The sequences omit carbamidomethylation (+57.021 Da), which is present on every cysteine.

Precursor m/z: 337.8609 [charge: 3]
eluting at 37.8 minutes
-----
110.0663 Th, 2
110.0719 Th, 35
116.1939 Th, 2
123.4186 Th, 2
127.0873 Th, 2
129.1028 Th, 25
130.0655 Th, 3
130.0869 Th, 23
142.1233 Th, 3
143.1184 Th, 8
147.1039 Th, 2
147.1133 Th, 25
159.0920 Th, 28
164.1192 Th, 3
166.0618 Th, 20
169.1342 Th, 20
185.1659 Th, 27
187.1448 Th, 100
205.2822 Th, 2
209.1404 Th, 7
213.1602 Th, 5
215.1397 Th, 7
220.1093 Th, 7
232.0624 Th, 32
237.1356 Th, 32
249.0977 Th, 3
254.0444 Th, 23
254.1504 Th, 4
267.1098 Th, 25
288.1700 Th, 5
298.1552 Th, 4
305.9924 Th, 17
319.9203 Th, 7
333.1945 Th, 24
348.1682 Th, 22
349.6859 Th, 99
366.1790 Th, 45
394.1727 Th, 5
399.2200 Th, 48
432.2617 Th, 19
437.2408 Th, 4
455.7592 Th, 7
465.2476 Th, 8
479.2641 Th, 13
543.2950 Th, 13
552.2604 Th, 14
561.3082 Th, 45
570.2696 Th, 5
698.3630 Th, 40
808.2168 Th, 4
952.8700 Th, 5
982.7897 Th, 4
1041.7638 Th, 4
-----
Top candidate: TLVHEVWK
Assignment confidence: high
Mods: none
Chemical formula: C48H74N12O12
Calculated mass: 1010.5549 Da
Mass error: +5.9 ppm
Bonds covered: 7 of 7
Taxon: Homo sapiens
Neutral mass: 1010.561 Da
Annotated peaks:
m/z 147.1133: y(1)+
m/z 333.1945: y(2)+
m/z 432.2617: y(3)+
m/z 561.3082: y(4)+
m/z 698.3630: y(5)+
m/z 349.6859: y(5)++
m/z 399.2200: y(6)++
m/z 455.7592: y(7)++
m/z 215.1397: b(2)+
m/z 129.1028: y(1)-H2O+
m/z 130.0869: y(1)-NH3+
m/z 543.2950: y(4)-H2O+
m/z 187.1448: a(2)+
m/z 185.1659: internal LV-CO
m/z 209.1404: internal VH-CO
m/z 213.1602: internal LV
m/z 237.1356: internal VH
m/z 249.0977: internal HE-H2O
m/z 267.1098: internal HE
m/z 348.1682: internal VHE-H2O
m/z 366.1790: internal VHE
m/z 465.2476: internal VHEV
m/z 479.2641: internal LVHE
m/z 552.2604: internal HEVW
m/z 110.0719: H immonium
m/z 159.0920: W immonium

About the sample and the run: The origin of the sample is Homo sapiens. The experiment used HCD for fragmentation.